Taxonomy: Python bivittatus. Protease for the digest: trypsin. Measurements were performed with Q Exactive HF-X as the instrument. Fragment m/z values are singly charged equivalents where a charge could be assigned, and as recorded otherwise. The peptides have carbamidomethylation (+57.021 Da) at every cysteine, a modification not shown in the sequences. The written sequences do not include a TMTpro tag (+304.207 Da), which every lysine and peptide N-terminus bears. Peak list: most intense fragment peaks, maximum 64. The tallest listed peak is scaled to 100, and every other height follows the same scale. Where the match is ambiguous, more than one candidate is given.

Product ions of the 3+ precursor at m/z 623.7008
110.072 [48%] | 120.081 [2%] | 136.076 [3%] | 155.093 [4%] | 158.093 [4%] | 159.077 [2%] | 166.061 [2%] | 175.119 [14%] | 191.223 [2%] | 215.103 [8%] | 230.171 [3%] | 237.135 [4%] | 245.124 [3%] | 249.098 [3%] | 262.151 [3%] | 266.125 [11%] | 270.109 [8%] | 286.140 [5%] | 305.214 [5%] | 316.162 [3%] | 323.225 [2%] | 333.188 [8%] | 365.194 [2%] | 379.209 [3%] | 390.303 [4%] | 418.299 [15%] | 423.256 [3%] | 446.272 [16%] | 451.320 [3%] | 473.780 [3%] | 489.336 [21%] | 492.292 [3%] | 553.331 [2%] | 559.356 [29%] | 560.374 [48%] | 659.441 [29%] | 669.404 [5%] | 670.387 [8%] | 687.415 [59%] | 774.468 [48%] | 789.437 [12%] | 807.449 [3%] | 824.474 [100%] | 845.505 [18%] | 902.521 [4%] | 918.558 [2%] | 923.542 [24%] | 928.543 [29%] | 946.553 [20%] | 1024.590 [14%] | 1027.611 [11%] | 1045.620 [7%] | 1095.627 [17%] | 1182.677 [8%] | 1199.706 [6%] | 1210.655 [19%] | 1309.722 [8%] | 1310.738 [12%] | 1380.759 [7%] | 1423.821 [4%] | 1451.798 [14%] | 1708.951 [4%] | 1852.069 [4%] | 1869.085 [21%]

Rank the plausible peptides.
{"LAAVDATVHQILASR": 0.99}

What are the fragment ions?
110.07 = immonium H, 158.09 = y1-NH3, 159.08 = internal AS, 175.12 = y1, 215.10 = internal VD, 237.14 = internal VH, 245.12 = y2-NH3, 262.15 = y2, 266.13 = internal HQ, 286.14 = internal AVD, 305.21 = intact tag, 316.16 = y3-NH3, 333.19 = y3, 365.19 = internal VHQ, 379.21 = internal HQI, 390.30 = a1, 418.30 = b1, 446.27 = y4, 489.34 = b2, 492.29 = internal HQIL, 559.36 = y5, 560.37 = b3, 659.44 = b4, 669.40 = y6-H2O, 670.39 = y6-NH3, 687.42 = y6, 774.47 = b5, 807.45 = y7-NH3, 824.47 = y7, 845.51 = b6, 918.56 = a7, 923.54 = y8, 928.54 = b7-H2O, 946.55 = b7, 1024.59 = y9, 1027.61 = b8-H2O, 1045.62 = b8, 1095.63 = y10, 1182.68 = b9, 1210.66 = y11, 1309.72 = y12, 1310.74 = b10, 1380.76 = y13, 1423.82 = b11, 1451.80 = y14, 1869.09 = p